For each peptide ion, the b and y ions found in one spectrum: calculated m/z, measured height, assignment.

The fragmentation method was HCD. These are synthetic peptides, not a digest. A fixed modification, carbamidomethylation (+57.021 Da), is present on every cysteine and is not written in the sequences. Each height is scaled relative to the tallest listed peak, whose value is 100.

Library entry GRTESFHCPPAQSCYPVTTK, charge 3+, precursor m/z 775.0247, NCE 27
1348.657|29.6(y12) 1251.604|10.7(y11) 1083.514|5.4(y9)
987.933|9.3(b17(2+)) 975.410|40.4(b8) 955.455|7.6(y8)
889.872|7.1(b15(2+)) 815.379|21.9(b7) 808.341|13.3(b14(2+))
754.847|10.9(y13(2+)) 678.321|9.0(b6) 674.832|100.0(y12(2+))
626.306|11.0(y11(2+)) 545.329|5.5(y5) 488.209|37.1(b8(2+))
408.193|13.0(b7(2+)) 349.208|6.3(y3) 147.113|6.3(y1)

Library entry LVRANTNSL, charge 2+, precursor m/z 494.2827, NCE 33
874.474|9.1(y8) 856.464|31.2(b8) 775.406|17.1(y7)
769.432|100.0(b7) 655.389|38.8(b6) 554.341|40.2(b5)
440.298|4.5(b4) 428.735|13.5(b8(2+)) 385.219|7.4(b7(2+))
369.261|14.5(b3) 219.134|64.9(y2) 213.160|9.1(b2)
132.102|40.1(y1)

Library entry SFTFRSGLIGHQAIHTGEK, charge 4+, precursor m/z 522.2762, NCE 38
1077.544|12.0(y10) 896.462|30.7(b8) 883.463|50.3(y8)
783.378|12.5(b7) 755.405|76.7(y7) 701.865|13.5(b13(2+))
684.367|37.4(y6) 666.346|18.9(b12(2+)) 617.999|61.7(y17(3+))
595.817|10.7(y11(2+)) 585.309|37.2(b16(3+)) 571.283|67.3(y5)
539.275|31.4(y10(2+)) 510.765|39.1(y9(2+)) 435.242|17.2(y12(3+))
434.225|97.6(y4) 333.177|45.2(y3) 286.145|14.0(y5(2+))
276.155|10.8(y2) 235.108|37.6(b2) 167.092|22.2(y3(2+))
147.113|100.0(y1)

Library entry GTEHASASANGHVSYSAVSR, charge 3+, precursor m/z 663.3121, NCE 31
1334.645|1.6(y13) 1176.576|4.9(y11) 1120.477|1.9(b12)
1062.533|7.8(y10) 1005.511|7.1(y9) 983.418|22.8(b11)
926.396|4.0(b10) 868.452|55.4(y8) 850.909|8.5(y17(2+))
812.353|1.7(b9) 782.379|36.4(y16(2+)) 778.840|1.4(b16(2+))
769.384|100.0(y7) 746.861|24.3(y15(2+)) 741.316|4.2(b8)
703.345|9.2(y14(2+)) 682.352|16.1(y6) 667.826|8.8(y13(2+))
654.284|6.8(b7) 653.792|4.8(b14(2+)) 624.310|2.6(y12(2+))
610.276|9.8(b13(2+)) 588.791|5.0(y11(2+)) 583.247|4.7(b6)
560.742|28.1(b12(2+)) 531.770|6.0(y10(2+)) 519.289|13.8(y5)
503.259|8.6(y9(2+)) 496.215|14.2(b5) 432.257|3.3(y4)
425.178|11.5(b4) 361.219|1.7(y3) 262.151|3.9(y2)
175.119|6.5(y1) 159.076|3.7(b2)

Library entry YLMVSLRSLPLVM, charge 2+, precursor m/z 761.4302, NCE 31
1372.802|12.4(b12) 1358.790|1.7(y12) 1273.734|80.9(b11)
1245.706|59.9(y11) 1160.650|1.8(b10) 1114.665|29.6(y10)
1063.597|100.0(b9) 1015.597|42.2(y9) 950.513|13.6(b8)
928.565|7.6(y8) 863.481|7.9(b7) 815.481|8.5(y7)
686.905|1.6(b12(2+)) 637.370|4.2(b11(2+)) 594.296|1.5(b5)
580.828|30.7(b10(2+)) 557.836|0.7(y10(2+)) 532.302|9.8(b9(2+))
507.264|5.6(b4) 475.760|5.1(b8(2+)) 459.264|52.7(y4)
432.244|2.1(b7(2+)) 408.195|27.2(b3) 362.211|1.8(y3)
277.155|85.9(b2) 249.127|57.5(y2) 150.058|30.9(y1)

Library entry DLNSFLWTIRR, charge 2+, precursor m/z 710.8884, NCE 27
1246.658|11.2(b10) 1078.616|1.3(y8) 876.425|1.1(b7)
844.515|2.3(y6) 731.431|4.0(y5) 690.346|3.3(b6)
653.375|100.0(y10(2+)) 596.833|6.3(y9(2+)) 577.262|2.6(b5)
545.352|2.3(y4) 539.811|4.0(y8(2+)) 496.295|1.5(y7(2+))
430.193|3.5(b4) 343.161|3.1(b3) 229.118|4.6(b2)
175.119|17.4(y1)